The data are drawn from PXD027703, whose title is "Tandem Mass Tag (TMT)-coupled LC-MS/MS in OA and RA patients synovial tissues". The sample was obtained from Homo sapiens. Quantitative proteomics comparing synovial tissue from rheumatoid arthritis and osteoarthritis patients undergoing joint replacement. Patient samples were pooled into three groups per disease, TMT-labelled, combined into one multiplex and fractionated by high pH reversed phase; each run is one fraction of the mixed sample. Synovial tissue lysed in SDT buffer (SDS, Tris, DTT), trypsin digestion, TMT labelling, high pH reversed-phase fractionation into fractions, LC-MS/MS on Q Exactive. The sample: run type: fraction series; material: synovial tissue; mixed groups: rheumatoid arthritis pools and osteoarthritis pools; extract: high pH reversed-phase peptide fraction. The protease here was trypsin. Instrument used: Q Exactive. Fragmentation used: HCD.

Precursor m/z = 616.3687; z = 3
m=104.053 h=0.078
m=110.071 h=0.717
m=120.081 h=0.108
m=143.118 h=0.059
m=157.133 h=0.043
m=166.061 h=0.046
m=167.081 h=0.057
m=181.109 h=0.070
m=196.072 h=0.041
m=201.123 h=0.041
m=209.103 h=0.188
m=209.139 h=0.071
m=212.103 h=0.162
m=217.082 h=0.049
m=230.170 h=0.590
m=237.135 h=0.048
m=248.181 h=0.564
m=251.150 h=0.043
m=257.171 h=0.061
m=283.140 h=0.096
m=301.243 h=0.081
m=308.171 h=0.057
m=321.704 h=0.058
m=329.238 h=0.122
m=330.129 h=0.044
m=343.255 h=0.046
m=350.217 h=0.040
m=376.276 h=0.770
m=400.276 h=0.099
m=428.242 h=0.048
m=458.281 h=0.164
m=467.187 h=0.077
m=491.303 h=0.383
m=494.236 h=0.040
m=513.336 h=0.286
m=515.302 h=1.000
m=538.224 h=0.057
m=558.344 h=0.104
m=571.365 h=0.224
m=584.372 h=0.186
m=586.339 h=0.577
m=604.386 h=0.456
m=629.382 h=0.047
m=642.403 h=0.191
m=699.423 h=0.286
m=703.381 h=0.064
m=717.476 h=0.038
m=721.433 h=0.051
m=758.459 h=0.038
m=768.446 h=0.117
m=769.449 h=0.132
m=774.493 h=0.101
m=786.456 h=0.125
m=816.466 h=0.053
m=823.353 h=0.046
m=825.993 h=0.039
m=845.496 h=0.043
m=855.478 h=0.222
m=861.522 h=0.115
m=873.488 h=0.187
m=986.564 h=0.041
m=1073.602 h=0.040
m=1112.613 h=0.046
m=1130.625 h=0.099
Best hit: (tmt)-IDLAGSSLSGILDK(tmt) [firm, 99%]
Modifications: a TMT 6/10/11-plex tag on the N-terminus and a TMT 6/10/11-plex tag on K14; Chemical formula: C76[13C]8H145N17[15N]2O26; Calculated monoisotopic mass: 1846.0817 Da; Bonds covered: 13 of 13; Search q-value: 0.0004; Taxon: Homo sapiens; Measured neutral mass: 1846.084 Da; Residues the ladder does not order: none
Ions assigned: 230.170 (cleaved tag), 343.255 (b1), 376.276 (y1), 458.281 (b2), 491.303 (y2), 571.365 (b3), 604.386 (y3), 642.403 (b4), 699.423 (b5), 717.476 (y4), 758.459 (a6), 768.446 (b6-H2O), 774.493 (y5), 786.456 (b6), 845.496 (a7), 855.478 (b7-H2O), 861.522 (y6), 873.488 (b7), 986.564 (b8), 1073.602 (b9), 1112.613 (b10-H2O), 1130.625 (b10)